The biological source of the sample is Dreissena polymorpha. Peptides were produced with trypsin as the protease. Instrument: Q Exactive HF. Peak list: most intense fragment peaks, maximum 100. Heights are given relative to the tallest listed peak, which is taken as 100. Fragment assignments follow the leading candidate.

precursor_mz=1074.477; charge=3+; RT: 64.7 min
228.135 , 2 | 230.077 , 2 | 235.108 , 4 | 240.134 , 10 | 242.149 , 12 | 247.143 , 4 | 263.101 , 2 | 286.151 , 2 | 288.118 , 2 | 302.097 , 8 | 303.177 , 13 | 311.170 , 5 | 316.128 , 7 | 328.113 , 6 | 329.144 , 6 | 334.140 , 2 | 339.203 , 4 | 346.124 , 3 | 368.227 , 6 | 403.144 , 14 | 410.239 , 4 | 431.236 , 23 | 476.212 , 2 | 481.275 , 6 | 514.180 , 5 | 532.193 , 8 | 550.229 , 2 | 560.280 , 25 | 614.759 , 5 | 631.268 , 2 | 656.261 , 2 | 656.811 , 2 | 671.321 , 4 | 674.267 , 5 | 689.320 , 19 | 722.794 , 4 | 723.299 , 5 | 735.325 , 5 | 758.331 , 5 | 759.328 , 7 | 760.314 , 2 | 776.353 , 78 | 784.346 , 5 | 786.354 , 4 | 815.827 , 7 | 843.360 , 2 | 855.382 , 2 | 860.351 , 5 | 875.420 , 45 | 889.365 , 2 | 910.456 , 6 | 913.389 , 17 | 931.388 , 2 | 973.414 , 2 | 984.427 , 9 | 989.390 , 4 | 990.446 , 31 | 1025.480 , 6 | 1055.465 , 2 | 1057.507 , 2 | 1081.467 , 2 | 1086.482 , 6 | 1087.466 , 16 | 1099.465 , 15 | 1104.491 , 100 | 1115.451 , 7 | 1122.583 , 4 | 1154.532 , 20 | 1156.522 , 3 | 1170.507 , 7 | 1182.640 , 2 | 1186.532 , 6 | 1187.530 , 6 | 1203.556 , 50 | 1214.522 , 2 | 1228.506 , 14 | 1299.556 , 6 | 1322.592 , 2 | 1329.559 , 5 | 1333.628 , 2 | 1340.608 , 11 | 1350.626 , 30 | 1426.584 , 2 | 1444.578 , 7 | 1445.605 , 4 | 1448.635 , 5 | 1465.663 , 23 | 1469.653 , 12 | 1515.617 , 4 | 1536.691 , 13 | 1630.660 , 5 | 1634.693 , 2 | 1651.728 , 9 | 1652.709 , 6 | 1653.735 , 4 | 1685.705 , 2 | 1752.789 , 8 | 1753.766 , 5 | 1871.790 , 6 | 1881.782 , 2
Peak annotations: [(230.08, "internal ND"), (235.11, "internal DF-28"), (240.13, "internal AAP"), (242.15, "b3"), (247.14, "internal FV"), (263.10, "internal DF"), (286.15, "y2-17"), (288.12, "internal TDA"), (302.10, "internal GED"), (303.18, "y2"), (311.17, "internal AAPA"), (316.13, "internal EW"), (328.11, "internal ETD-18"), (329.14, "internal VND"), (334.14, "internal ADF"), (339.20, "b4"), (346.12, "internal ETD"), (368.23, "internal PAAK"), (403.14, "internal TDAD"), (410.24, "b5"), (431.24, "y3"), (476.21, "internal DFVN"), (481.28, "b6"), (560.28, "y4"), (689.32, "y5"), (735.33, "b14^2"), (759.33, "y6-17"), (776.35, "y6"), (843.36, "b16^2"), (875.42, "y7"), (910.46, "b10"), (973.41, "y8-17"), (990.45, "y8"), (1025.48, "b11"), (1086.48, "y9-18"), (1087.47, "y9-17"), (1104.49, "y9"), (1154.53, "b12"), (1186.53, "y10-17"), (1187.53, "y10-17 iso1"), (1203.56, "y10"), (1214.52, "b23-18^2"), (1322.59, "b13-18"), (1340.61, "b13"), (1350.63, "y11"), (1448.64, "y12-17"), (1465.66, "y12"), (1469.65, "b14"), (1536.69, "y13"), (1634.69, "y14-17"), (1651.73, "y14"), (1871.79, "b18")]
Match: VAAPAAKGEDDEWETDADFVNDVSEEQQR
Confidence: secure, 99%
Also possible: none close
Mods: none
Molecular formula: C135H201N37O55
Calculated monoisotopic mass: 3220.4069 Da
Explained intensity: 75%
Cleavages seen: 22 of 28
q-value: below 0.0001
Residues whose order the peaks leave open: V1-A3, K7-D10, Q28-R29